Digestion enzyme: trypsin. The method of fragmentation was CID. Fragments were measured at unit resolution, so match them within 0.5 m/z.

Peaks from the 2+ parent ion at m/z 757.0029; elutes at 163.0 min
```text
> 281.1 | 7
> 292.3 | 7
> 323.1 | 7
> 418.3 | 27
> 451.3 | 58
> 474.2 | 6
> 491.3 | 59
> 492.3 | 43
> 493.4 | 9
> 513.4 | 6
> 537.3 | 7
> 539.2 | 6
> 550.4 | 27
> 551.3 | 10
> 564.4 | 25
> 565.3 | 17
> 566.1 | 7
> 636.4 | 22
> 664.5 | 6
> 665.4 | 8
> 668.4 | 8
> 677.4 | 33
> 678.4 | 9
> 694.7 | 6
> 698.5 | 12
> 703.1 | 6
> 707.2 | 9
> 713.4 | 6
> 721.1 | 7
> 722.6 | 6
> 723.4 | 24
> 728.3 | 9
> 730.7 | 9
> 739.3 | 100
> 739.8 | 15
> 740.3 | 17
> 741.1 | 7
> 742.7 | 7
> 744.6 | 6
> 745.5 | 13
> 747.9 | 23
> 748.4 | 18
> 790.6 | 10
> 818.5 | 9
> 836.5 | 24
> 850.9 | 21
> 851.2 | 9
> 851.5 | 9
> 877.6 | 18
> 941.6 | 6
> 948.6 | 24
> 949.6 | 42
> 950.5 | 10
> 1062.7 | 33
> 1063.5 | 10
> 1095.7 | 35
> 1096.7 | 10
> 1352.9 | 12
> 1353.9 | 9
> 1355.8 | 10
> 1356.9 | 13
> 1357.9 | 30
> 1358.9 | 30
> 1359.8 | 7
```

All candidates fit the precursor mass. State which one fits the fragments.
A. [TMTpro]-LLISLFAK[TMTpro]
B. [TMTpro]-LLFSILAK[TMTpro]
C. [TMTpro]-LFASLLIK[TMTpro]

Select C ([TMTpro]-LFASLLIK[TMTpro]). How many b and y ions does each candidate match? 5 for A, 7 for B and 14 for C.

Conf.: high, 85%
Other possibilities: [TMTpro]-LFASIILK[TMTpro] - very low, 10%
Marked peaks (best match): 451.3 is y1+, 564.4 is y2+, 677.4 is y3+, 790.6 is y4+, 877.6 is y5+, 948.6 is y6+, 1095.7 is y7+, 418.3 is b1+, 636.4 is b3+, 723.4 is b4+, 836.5 is b5+, 949.6 is b6+, 1062.7 is b7+, 818.5 is b5-H2O+, 537.3 is a2+, 747.9 is prec-H2O++, 678.4 is y3+ iso1, 950.5 is b6+ iso1, 1063.5 is b7+ iso1, 1096.7 is y7+ iso1